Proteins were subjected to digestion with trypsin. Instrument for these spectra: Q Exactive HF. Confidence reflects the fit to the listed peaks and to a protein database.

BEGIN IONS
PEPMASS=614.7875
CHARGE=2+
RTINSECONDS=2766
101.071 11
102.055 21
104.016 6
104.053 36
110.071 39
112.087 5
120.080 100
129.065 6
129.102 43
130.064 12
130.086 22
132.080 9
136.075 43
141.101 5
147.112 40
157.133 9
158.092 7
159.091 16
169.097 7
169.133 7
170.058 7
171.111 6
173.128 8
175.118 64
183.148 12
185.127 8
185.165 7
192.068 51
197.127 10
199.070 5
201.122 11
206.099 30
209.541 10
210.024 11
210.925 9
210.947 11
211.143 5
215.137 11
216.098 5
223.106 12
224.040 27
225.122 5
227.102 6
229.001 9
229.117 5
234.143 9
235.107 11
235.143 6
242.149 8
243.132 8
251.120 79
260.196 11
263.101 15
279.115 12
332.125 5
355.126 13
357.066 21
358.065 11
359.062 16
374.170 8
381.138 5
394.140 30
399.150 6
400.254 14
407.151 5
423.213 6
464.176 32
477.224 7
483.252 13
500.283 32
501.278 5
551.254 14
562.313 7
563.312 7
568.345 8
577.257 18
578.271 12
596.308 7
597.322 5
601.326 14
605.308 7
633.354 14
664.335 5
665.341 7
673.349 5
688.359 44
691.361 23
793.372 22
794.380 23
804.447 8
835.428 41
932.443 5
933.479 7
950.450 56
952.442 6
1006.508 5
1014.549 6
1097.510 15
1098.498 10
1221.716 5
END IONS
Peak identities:
  175.118 y1
  500.283 y4
  601.326 y5
  688.359 y6
  835.428 y7
  950.450 y8
  1097.510 y9
  279.115 b2
  394.140 b3
  158.092 y1-NH3
  483.252 y4-NH3
  932.443 y8-H2O
  251.120 a2
  104.053 immonium M
  112.087 immonium R-NH3
  120.080 immonium F
Top hit: MFDFSTPIDR
P(correct): 0.99
Modified residues: none
Elemental formula: C55H81N13O17S
Theoretical neutral mass: 1227.5594 Da
Mass error: +0.8 ppm
Matched intensity: 35%
Bonds covered: 7 of 9
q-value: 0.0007
Measured neutral mass: 1227.560 Da
Residues the ladder does not order: P7-D9